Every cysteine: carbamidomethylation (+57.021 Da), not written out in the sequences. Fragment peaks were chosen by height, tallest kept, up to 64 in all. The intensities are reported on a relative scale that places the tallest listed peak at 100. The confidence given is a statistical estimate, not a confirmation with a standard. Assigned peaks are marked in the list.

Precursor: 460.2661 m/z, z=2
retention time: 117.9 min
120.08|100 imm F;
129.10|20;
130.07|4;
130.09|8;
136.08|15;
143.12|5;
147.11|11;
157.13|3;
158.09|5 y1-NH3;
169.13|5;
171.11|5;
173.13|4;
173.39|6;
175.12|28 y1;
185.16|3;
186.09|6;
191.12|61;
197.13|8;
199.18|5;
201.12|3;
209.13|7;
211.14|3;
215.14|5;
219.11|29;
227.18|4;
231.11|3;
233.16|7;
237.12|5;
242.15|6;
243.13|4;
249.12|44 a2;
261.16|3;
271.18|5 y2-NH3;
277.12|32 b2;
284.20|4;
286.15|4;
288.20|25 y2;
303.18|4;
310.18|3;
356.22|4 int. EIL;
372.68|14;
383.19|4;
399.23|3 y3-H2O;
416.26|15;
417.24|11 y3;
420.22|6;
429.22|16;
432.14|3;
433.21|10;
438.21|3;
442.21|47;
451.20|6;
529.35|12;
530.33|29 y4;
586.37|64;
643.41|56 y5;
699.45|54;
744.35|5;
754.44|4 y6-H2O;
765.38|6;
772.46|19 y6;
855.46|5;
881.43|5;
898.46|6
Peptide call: FEILEIR
Assignment confidence: 99%
Alternative assignments: none
Mods: none; Molecular formula: C43H70N10O12; Calculated mass: 918.5175 Da; Bonds covered: 6 of 6; Residues the ladder does not order: none

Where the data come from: Conditions of this sample: organism: human gut microbiota; material: fecal microbes (stool). Digestion was done with trypsin. Data were collected with HCD fragmentation on Orbitrap Fusion.